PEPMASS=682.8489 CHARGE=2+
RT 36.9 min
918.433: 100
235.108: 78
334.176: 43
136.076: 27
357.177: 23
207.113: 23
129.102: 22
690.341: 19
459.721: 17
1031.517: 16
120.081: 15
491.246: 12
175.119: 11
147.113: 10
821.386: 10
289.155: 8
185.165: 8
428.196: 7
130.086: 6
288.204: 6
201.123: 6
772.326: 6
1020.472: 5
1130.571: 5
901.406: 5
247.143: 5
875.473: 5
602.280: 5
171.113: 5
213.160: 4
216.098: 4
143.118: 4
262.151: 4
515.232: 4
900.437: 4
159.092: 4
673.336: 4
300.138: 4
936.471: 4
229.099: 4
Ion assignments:
y1 147.113
y4 491.246
y6 690.341
y7 821.386
y8 918.433
y8++ 459.721
y9 1031.517
b2 235.108
b3 334.176
y1-H2O 129.102
y1-NH3 130.086
y5-NH3 602.280
y8-NH3 901.406
a2 207.113
int(AV-CO) 143.118
int(AV) 171.113
int(VL-CO) 185.165
int(VL) 213.160
int(QS) 216.098
int(PM) 229.099
int(PMA) 300.138
int(PMAQ) 428.196
int(PMAQS) 515.232
Imm-Y 136.076
Likeliest peptide: YAVLPMAQSQEK
Conf.: high
Modified residues: none | Mass error: +1.9 ppm | Share of listed intensity explained: 79% | Bonds covered: 7 of 11 | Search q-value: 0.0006 | Neutral mass: 1363.683 Da | Residues whose order the peaks leave open: Y1-A2, A7-Q8, S9-E11

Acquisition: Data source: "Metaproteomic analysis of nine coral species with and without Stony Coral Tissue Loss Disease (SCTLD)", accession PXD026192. Recorded for this sample: organism: Dichocoenia stokesii; material: coral nubbin (tissue with skeleton). The enzyme used for digestion was trypsin. Spectra were acquired on Orbitrap Fusion Lumos.